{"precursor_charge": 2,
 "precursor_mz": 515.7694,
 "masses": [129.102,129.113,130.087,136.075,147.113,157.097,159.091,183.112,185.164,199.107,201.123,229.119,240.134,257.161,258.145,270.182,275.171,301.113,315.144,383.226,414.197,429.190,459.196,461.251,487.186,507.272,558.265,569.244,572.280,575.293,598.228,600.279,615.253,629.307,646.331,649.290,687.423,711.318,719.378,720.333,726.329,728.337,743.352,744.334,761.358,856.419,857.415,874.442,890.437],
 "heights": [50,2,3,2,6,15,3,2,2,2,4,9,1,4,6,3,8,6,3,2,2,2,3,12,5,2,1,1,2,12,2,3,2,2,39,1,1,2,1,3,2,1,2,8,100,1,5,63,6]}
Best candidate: GVIDANWQK
Posterior probability: 99%
Chemical formula: C46H71N13O14 | Theoretical neutral mass: 1029.5243 Da | Bond coverage: 7 of 8 | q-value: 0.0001 | Observed mass: 1029.524 Da | Residues the ladder does not order: G1-V2
Matched peaks:
- 147.11: y1 +K
- 275.17: y2 +Q
- 461.25: y3 +W
- 575.29: y4 +N
- 646.33: y5 +A
- 761.36: y6 +D
- 874.44: y7 +I
- 157.10: b2 +GV
- 270.18: b3 +I
- 130.09: y1-NH3
- 257.16: y2-H2O
- 258.15: y2-NH3
- 558.27: y4-NH3
- 629.31: y5-NH3
- 743.35: y6-H2O
- 744.33: y6-NH3
- 857.42: y7-NH3
- 129.10: a2
- 201.12: int. ID-CO
- 229.12: int. ID
- 301.11: int. DAN
- 315.14: int. WQ
- 414.20: int. IDAN
- 429.19: int. NWQ
- 159.09: immonium W

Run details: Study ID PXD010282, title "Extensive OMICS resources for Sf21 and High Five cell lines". The study covers Spodoptera frugiperda and Trichoplusia ni. Protein digestion was performed with trypsin. Processing: isotope clusters collapsed and converted to charge 1; other peaks left as measured.